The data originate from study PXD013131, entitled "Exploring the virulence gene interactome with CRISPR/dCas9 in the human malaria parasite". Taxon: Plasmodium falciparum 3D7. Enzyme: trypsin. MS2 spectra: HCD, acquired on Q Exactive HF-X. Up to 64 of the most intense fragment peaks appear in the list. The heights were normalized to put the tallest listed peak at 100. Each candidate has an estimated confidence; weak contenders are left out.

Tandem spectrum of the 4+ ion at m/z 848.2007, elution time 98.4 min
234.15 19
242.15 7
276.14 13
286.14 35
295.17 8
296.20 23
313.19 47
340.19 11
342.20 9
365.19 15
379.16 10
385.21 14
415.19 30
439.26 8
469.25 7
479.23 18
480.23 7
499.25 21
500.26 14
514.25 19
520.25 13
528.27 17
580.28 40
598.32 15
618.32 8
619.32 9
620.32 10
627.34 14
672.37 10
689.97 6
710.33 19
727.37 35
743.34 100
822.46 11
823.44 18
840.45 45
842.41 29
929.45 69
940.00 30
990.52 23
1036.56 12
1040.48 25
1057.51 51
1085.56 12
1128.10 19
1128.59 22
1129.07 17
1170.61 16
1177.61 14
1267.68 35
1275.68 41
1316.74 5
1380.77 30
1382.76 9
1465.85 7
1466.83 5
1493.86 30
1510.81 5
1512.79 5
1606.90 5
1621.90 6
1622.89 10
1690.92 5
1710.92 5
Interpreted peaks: y2 = 234.15, y3 = 365.19, y4 = 479.23, y5 = 580.28, y6 = 743.34, y7 = 842.41, y8 = 929.45, y9 = 1057.51, y16 2+ = 940.00, y17 2+ = 990.52, y22 2+ = 1275.68, y26 2+ = 1510.81, b3 = 313.19, b5 = 499.25, b6 = 598.32, b7 = 727.37, b8 = 840.45, y9-NH3 = 1040.48, y9-H2O 2+ = 520.25, b7-NH3 = 710.33, int. IQ = 242.15, int. FQ = 276.14, int. VGE = 286.14, int. PVV = 296.20, int. EIP = 340.19, int. VEI = 342.20, int. YTN = 379.16, int. VVGE = 385.21, int. GEVE = 415.19, int. VEIP = 439.26, int. PVVFQT = 672.37
Match: NVVGEVEIPVVFQTPIRNDLIQSVYTNMSK (confidence 0.99)
Chemical formula: C151H245N39O47S
Monoisotopic mass: 3388.7701 Da
Error: +1.1 ppm
Bonds covered: 16 of 29
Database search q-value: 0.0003
Protein match: Large ribosomal subunit protein uL4 (PF3D7_0507100, Q8I431)